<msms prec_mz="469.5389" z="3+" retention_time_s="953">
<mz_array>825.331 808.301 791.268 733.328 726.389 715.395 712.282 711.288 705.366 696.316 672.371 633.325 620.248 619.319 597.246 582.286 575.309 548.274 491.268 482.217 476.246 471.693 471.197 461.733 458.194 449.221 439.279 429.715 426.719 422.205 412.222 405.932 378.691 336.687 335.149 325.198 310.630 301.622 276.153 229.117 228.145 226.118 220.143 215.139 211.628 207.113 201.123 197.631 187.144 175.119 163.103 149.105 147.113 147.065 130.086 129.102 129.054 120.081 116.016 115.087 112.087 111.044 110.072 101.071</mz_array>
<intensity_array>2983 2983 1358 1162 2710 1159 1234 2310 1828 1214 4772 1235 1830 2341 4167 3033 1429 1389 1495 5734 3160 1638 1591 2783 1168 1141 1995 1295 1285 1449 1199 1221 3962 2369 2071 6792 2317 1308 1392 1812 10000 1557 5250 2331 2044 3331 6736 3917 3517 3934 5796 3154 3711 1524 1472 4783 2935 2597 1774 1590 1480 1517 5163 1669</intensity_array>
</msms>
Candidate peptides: {"RAPPC[+57.0215]NNDFC[+57.0215]R": "99%"}
PTMs: carbamidomethylation on C5 and carbamidomethylation on C10; Chemical formula: C56H87N21O18S2; Calculated monoisotopic mass: 1405.5979 Da; Explained intensity: 33%; Measured neutral mass: 1405.595 Da; Order not fixed by the main ion series: R1-A2
Peak identities: 175.119 [y(1)] | 335.149 [y(2)] | 482.217 [y(3)] | 597.246 [y(4)] | 711.288 [y(5)] | 825.331 [y(6)] | 228.145 [b(2)] | 325.198 [b(3)] | 163.103 [b(3) 2+] | 211.628 [b(4) 2+] | 582.286 [b(5)] | 808.301 [y(6)-NH3] | 112.087 [imm. R-NH3] | 120.081 [imm. F]

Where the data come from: Sample source (organism): Homo sapiens. Conditions of this sample: strain: U2OS; treatment: hydroxyurea; time: 2 h; extract: His10-SUMO-2 conjugate purification (denaturing). Digestion: trypsin. Fragmentation by HCD.